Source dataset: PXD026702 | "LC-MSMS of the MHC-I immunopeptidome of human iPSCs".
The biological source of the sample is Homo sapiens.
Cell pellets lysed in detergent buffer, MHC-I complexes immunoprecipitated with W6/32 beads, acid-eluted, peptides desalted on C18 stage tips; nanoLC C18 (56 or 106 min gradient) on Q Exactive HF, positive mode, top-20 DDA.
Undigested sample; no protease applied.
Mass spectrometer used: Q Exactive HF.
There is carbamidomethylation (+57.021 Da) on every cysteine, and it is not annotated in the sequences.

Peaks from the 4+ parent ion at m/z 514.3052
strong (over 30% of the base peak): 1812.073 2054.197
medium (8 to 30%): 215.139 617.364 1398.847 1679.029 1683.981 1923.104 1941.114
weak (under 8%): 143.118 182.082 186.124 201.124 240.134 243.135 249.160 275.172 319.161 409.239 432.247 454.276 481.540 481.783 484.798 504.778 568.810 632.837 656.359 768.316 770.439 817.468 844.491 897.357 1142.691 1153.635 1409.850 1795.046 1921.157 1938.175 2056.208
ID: LEKGLDGAKKAVGGLGKLGKD, probability 0.99
Modified residues: none
Elemental formula: C90H160N26O28
Monoisotopic mass: 2053.1895 Da
Error: +1.0 ppm
Matched intensity: 75%
Bond coverage: 10 of 20
Protein: Dermcidin (DCD, P81605)
Location: 66-86
Measured neutral mass: 2053.192 Da
Interpreted peaks:
y3 +GKD: 319.161
y4 +L: 432.247
y6 +GK: 617.364
y9 +GGL: 844.491
y12 +KAV: 1142.691
y15 +GAK: 1398.847
y18 +GLD: 1683.981
y19 +K: 1812.073
y20 +E: 1941.114
b2 +LE: 243.135
b6: 656.359
b20: 1921.157
y8-NH3: 770.439
y19-NH3: 1795.046
y20-H2O: 1923.104
a2: 215.139
parent: 2054.197
internal-KG: 186.124